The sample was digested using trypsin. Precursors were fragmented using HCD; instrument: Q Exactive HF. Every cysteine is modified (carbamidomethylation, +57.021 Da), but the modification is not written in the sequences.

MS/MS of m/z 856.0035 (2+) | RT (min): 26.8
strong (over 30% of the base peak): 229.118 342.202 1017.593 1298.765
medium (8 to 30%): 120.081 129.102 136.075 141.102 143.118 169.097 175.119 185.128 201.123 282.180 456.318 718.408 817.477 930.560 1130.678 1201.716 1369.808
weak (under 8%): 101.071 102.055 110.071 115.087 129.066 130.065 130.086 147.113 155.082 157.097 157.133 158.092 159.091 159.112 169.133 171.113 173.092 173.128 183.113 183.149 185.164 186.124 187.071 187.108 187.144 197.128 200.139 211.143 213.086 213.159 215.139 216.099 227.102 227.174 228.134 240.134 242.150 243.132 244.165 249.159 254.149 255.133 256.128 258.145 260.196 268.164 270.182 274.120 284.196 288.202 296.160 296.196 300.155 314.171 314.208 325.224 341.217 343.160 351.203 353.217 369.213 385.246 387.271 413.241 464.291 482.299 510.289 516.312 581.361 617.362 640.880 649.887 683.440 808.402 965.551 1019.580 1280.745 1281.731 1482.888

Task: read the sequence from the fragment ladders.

Precursor m/z 856.0035 at 2+ works out to 1709.992 Da neutral mass.

y series, C-terminal residue first, counted from water plus a proton (19.018):
y1 175.119: +156.101 = R
y2 288.202: +113.083 = L/I
y3 387.271: +99.069 = V
y4 516.312: +129.041 = E
y5 617.362: +101.050 = T
y6 718.408: +101.046 = T
y7 817.477: +99.069 = V
y8 930.560: +113.083 = L/I
y9 1017.593: +87.033 = S
y10 1130.678: +113.085 = L/I
y11 1201.716: +71.038 = A
y12 1298.765: +97.049 = P
y13 1369.808: +71.043 = A
y14 1482.888: +113.080 = L/I
Delta mass, final y ion to intact peptide (MH+): 228.11 = possibly D + L/I, or E + V, or M + P (order not shown)

b series, read from the N-terminus, beginning at a proton (1.007):
b2 229.118: +228.111 = possibly D + L/I, or E + V, or M + P (order not shown)
b3 342.202: +113.084 = L/I
b4 413.241: +71.039 = A
b5 510.289: +97.048 = P

What the steps support is (228.111 Da)LAPALSLVTTEVLR; they leave the rest open. Mass does not tell L from I, so L stands for either.

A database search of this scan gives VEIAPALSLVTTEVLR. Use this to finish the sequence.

- VE: calculated 228.111, observed 228.111
Its calculated mass is 1709.993 Da, and the precursor gives 1709.992.

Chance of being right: 0.99
Fragment assignments: {"102.055": "imm. E", "141.102": "int. AP-CO", "157.133": "int. IA-CO", "158.092": "y_1-NH3", "169.097": "int. AP", "175.119": "y_1", "185.128": "int. IA", "185.164": "int. LV-CO", "201.123": "a_2", "213.159": "int. LV", "215.139": "int. EI-CO", "229.118": "b_2", "240.134": "int. APA", "243.132": "int. EI", "282.180": "int. IAP", "288.202": "y_2", "296.160": "int. EIA-H2O", "314.171": "int. EIA", "314.208": "a_3", "342.202": "b_3", "353.217": "int. IAPA", "369.213": "int. PALS", "385.246": "a_4", "387.271": "y_3", "413.241": "b_4", "482.299": "a_5", "510.289": "b_5", "516.312": "y_4", "581.361": "int. PALSLV", "617.362": "y_5", "640.880": "y_12-H2O++", "649.887": "y_12++", "718.408": "y_6", "817.477": "y_7", "930.560": "y_8", "1017.593": "y_9", "1130.678": "y_10", "1201.716": "y_11", "1280.745": "y_12-H2O", "1281.731": "y_12-NH3", "1298.765": "y_12", "1369.808": "y_13", "1482.888": "y_14"}